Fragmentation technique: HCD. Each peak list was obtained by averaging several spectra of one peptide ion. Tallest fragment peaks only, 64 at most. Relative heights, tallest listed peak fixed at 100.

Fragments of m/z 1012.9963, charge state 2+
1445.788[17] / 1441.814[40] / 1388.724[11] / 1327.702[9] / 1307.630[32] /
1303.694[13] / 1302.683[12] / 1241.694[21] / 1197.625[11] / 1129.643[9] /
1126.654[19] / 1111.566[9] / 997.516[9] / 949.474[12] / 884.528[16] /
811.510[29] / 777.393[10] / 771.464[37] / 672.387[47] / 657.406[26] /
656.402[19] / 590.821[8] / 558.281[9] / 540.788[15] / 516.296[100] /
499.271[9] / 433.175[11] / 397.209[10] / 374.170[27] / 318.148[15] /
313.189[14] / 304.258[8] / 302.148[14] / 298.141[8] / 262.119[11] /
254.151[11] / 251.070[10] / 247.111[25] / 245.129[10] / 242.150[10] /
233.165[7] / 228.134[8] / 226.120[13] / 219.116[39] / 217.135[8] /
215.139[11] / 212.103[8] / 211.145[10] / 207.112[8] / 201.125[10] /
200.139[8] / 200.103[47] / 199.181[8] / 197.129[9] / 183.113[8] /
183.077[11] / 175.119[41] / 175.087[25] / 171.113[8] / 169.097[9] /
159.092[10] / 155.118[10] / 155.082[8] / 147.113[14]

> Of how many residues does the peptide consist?
The peptide has 18 residues.

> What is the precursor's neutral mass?
2023.978 Da = 2 × (m/z − 1.00728).

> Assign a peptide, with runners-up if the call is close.
M(+15.99)VADM(+15.99)GFDIEIVGVPIMR, very strong, 99%

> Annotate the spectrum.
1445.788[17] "y13" / 1441.814[40] "?" / 1388.724[11] "?" / 1327.702[9] "?" / 1307.630[32] "?" /
1303.694[13] "?" / 1302.683[12] "?" / 1241.694[21] "y11" / 1197.625[11] "?" / 1129.643[9] "?" /
1126.654[19] "y10" / 1111.566[9] "?" / 997.516[9] "?" / 949.474[12] "?" / 884.528[16] "y8" /
811.510[29] "?" / 777.393[10] "?" / 771.464[37] "y7" / 672.387[47] "y6" / 657.406[26] "?" /
656.402[19] "?" / 590.821[8] "?" / 558.281[9] "?" / 540.788[15] "?" / 516.296[100] "y4" /
499.271[9] "y4-NH3" / 433.175[11] "b4" / 397.209[10] "?" / 374.170[27] "?" / 318.148[15] "b3" /
313.189[14] "?" / 304.258[8] "?" / 302.148[14] "?" / 298.141[8] "?" / 262.119[11] "?" /
254.151[11] "b3-CH4SO" / 251.070[10] "?" / 247.111[25] "b2" / 245.129[10] "?" / 242.150[10] "?" /
233.165[7] "?" / 228.134[8] "?" / 226.120[13] "?" / 219.116[39] "a2" / 217.135[8] "?" /
215.139[11] "?" / 212.103[8] "?" / 211.145[10] "?" / 207.112[8] "?" / 201.125[10] "?" /
200.139[8] "?" / 200.103[47] "?" / 199.181[8] "?" / 197.129[9] "?" / 183.113[8] "b2-CH4SO" /
183.077[11] "?" / 175.119[41] "y1" / 175.087[25] "?" / 171.113[8] "?" / 169.097[9] "?" /
159.092[10] "?" / 155.118[10] "?" / 155.082[8] "?" / 147.113[14] "?"